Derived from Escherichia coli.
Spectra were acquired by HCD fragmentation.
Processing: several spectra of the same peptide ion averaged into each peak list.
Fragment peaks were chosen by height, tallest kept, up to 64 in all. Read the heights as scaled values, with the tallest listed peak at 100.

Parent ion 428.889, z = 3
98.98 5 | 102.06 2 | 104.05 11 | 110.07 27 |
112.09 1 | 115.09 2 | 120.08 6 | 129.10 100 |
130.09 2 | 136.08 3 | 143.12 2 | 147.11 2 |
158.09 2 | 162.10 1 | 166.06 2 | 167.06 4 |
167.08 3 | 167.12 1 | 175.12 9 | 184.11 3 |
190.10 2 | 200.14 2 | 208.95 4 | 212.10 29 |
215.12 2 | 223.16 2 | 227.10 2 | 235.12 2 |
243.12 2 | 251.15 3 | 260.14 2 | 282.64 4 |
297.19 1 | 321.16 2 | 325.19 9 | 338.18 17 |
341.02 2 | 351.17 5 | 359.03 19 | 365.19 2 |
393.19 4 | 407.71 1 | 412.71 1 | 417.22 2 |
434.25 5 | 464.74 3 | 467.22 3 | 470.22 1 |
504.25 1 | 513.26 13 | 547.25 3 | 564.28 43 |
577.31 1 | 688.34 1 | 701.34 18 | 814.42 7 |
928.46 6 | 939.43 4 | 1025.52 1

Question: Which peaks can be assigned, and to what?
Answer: y1+ at 175.12, y2+ at 338.18, y3+ at 467.22, y4+ at 564.28, y4++ at 282.64, y5+ at 701.34, y5++ at 351.17, y6+ at 814.42, y6++ at 407.71, y7+ at 928.46, y7++ at 464.74, y8+ at 1025.52, y8++ at 513.26, y9++ at 577.31, b2+ at 260.14, y1-NH3+ at 158.09, y2-NH3+ at 321.16, y4-NH3+ at 547.25, b2-NH3+ at 243.12, PN-CO internal at 184.11, PN internal at 212.10, IH-CO internal at 223.16, PE internal at 227.10, HP internal at 235.12, IH internal at 251.15, PNI internal at 325.19, NIH internal at 365.19, PNIHPE internal at 688.34, imm. E at 102.06, imm. M at 104.05, imm. H at 110.07, imm. R-NH3 at 112.09, imm. Y at 136.08

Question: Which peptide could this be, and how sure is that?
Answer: MKPNIHPEYR
How sure: 99%

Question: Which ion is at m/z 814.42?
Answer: The m/z 814.42 peak is y6+, meaning the last 6 residues (IHPEYR), charge 1+.

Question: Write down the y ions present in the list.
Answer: y1, y2, y3, y4, y5, y6, y7, y8 and y9.